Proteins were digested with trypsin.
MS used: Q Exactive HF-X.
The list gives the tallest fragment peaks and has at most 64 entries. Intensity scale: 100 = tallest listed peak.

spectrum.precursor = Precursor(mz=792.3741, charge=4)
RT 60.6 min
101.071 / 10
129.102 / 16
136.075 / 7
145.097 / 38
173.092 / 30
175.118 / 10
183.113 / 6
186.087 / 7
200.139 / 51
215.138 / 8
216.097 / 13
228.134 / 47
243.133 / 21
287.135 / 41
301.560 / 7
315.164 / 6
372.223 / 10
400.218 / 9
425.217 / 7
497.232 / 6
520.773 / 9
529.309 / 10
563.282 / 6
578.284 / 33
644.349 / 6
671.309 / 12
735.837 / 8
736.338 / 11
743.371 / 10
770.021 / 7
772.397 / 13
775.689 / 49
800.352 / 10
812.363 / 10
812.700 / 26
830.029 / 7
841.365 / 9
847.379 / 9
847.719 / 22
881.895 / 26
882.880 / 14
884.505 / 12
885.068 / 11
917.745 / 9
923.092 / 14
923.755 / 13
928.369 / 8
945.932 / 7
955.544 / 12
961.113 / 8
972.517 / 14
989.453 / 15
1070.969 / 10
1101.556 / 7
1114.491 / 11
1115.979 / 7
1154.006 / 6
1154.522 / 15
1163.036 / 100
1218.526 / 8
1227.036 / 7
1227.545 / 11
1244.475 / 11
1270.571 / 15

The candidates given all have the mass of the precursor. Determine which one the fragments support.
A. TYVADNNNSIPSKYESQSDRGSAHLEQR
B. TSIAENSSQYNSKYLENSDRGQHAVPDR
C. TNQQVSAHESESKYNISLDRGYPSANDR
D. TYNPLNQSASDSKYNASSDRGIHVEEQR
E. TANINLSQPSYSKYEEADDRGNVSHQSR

Candidate E, TANINLSQPSYSKYEEADDRGNVSHQSR. Matched fragment ions of the b and y series: 3 for A, 1 for B, 2 for C, 2 for D and 22 for E.

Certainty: very high
Assigned peaks: y20^2+ (1163.036), internal NI-28 (200.139), y20^3+ (775.689), internal NI (228.134), b3 (287.135), a2 (145.097), y10^2+ (578.284), b2 (173.092), y15^2+ (881.895), y22^3+ isotope (847.719), y20-17^2+ (1154.522), y11 (1270.571), y17^2+ (989.453), y24^3+ (923.092), internal SQ (216.097), y12^2+ (671.309), y23^3+ (885.068), b22^2+ (1227.545), y13^2+ isotope (736.338), y19^2+ (1114.491), a4 (372.223), imm(Q) (101.071), y14^2+ (800.352), y1 (175.118), y18^2+ (1070.969), b4 (400.218), y9^2+ (520.773), y22^3+ (847.379), y21-17^2+ (1218.526), y13^2+ (735.837), internal AN (186.087), imm(Y) (136.075), y16^2+ (945.932), y21^2+ (1227.036), internal NLS (315.164), b5-17 (497.232), y20-18^2+ (1154.006), internal PSYSK (563.282)